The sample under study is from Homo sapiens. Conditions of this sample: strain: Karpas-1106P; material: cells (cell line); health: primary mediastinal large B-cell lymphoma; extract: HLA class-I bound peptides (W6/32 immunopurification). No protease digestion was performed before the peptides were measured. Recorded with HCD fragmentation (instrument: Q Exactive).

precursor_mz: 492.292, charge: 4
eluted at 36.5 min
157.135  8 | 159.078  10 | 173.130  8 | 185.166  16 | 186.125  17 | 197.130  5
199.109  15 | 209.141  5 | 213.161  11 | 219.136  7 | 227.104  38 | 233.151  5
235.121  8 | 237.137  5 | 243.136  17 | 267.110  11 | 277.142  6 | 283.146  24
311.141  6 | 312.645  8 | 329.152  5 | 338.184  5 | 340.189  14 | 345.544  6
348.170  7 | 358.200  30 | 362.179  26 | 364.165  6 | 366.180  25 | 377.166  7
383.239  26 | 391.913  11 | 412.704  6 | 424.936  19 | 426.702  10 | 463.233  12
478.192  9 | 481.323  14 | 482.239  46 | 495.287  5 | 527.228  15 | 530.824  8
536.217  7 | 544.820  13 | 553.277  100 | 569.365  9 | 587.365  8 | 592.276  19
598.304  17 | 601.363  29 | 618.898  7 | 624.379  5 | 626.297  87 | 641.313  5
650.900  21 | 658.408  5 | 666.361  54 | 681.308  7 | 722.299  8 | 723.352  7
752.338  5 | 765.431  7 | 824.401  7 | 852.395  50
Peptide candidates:
  GKFM[+15.9949]KPGKVVLVLAGRYS (prob. 0.90)
Elemental formula: C91H152N24O22S
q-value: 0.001
From protein: Large ribosomal subunit protein eL27 (RPL27, P61353)
Taxon: Homo sapiens
Order not shown by the fragments: G1-K2, F3-V9, G15-S18
Fragment assignments:
y4: 482.239
y5: 553.277
y5 2+: 277.142
y6: 666.361
y7: 765.431
b2: 186.125
b9 2+: 495.287
b10 2+: 544.820
b11 2+: 601.363
b12 2+: 650.900